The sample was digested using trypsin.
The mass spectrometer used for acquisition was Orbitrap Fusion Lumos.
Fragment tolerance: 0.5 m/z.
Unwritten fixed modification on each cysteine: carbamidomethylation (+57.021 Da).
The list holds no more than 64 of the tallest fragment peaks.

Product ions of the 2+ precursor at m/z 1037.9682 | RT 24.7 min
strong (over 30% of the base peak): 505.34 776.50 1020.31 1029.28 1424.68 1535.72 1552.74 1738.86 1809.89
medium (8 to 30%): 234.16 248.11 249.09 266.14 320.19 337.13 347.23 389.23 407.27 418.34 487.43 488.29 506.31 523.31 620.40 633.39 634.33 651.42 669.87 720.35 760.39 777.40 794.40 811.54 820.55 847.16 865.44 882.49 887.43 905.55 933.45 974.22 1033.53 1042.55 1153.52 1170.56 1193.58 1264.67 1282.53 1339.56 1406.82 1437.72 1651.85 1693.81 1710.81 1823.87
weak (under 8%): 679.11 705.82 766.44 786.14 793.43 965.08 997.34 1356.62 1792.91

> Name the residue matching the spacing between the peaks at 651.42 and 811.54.
The observed gap, 160.12, agrees with the residue mass of cysteine (C) with carbamidomethylation, 160.03.

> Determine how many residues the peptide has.
19 residues.

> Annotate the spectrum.
y2+ +SK 234.16, y3+ +I 347.23, y4+ +A 418.34, y5+ +S 505.34, y6+ +D 620.40, y8+ +GV 776.50, y9+ +E 905.55, y10+ +Q 1033.53, y11+ +C 1193.58, y12+ +A 1264.67, y13+ +C 1424.68, y14+ +Q 1552.74, y15+ +V 1651.85, y16+ +S 1738.86, y17+ +A 1809.89, y18++ +H 974.22, b2+ +QH 266.14, b3+ +A 337.13, b5+ +SV 523.31, b6+ +Q 651.42, b7+ +C 811.54, b8+ +A 882.49, b9+ +C 1042.55, b10+ +Q 1170.56, b12+ +EG 1356.62, b12++ 679.11, b14++ +VD 786.14, y5-H2O+ 487.43, y5-NH3+ 488.29, y9-H2O+ 887.43, y14-NH3+ 1535.72, y17-NH3+ 1792.91, b2-H2O+ 248.11, b2-NH3+ 249.09, b3-NH3+ 320.19, b4-NH3+ 407.27, b6-H2O+ 633.39, b6-NH3+ 634.33, b7-H2O+ 793.43, b7-NH3+ 794.40, b8-NH3+ 865.44, b10-NH3+ 1153.52, b11-NH3+ 1282.53, b12-NH3+ 1339.56, b13-H2O+ 1437.72, b16-H2O+ 1710.81, b17-H2O+ 1823.87, precursor-H2O++ 1029.28, y8+ isotope 777.40

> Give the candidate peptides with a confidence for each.
QHASVQCACQEGVDSAISK (almost certain)

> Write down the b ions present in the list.
b2, b3, b5, b6, b7, b8, b9, b10, b12 and b14.